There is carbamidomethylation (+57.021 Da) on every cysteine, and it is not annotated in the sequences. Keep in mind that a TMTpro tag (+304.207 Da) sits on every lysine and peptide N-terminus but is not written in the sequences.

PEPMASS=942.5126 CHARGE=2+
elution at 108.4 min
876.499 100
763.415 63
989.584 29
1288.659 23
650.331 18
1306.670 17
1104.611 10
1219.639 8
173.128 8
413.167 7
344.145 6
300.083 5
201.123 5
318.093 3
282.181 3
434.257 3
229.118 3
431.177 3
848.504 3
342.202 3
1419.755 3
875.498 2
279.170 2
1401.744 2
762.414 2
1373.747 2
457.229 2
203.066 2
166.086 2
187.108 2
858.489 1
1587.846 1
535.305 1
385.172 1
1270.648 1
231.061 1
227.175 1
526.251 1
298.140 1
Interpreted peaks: 166.086 [y1 +F], 279.170 [y2 +L], 434.257 [b1 +E], 535.305 [b2 +T], 650.331 [b3 +D], 763.415 [b4 +L], 876.499 [b5 +L], 989.584 [b6 +L], 1104.611 [b7 +D], 1219.639 [b8 +D], 1306.670 [b9 +S], 1419.755 [b10 +L], 858.489 [b5-H2O], 1288.659 [b9-H2O], 1401.744 [b10-H2O], 1587.846 [b12-H2O], 848.504 [a5], 173.128 [int(SL-CO)], 187.108 [int(VS)], 201.123 [int(SL)], 203.066 [int(DS)], 227.175 [int(LL)], 229.118 [int(DL)], 231.061 [int(DD)], 300.083 [int(DDS-H2O)], 318.093 [int(DDS)], 342.202 [int(DLL)], 344.145 [int(LDD)], 431.177 [int(LDDS)], 457.229 [int(LLDD)]
Peptide matches: {"ETDLLLDDSLVSLF": "almost certain"}
Modifications: only the fixed ones | Elemental formula: C79[13C]7H139N15[15N]2O29 | Theoretical neutral mass: 1883.0100 Da | Error: +0.3 ppm | Intensity explained: 94% | Bonds covered: 12 of 13 | Protein match: Peroxiredoxin-5, mitochondrial (Prdx5, Q9R063) | Order taken from the database: V11-S12

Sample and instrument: organism=Rattus norvegicus. Sample details: material: hippocampus; time: young adult (8 weeks old at start); tmt mix: ethanol gavage and water gavage rats; fraction: 19. The proteins underwent trypsin digestion. Instrument of acquisition: Q Exactive HF.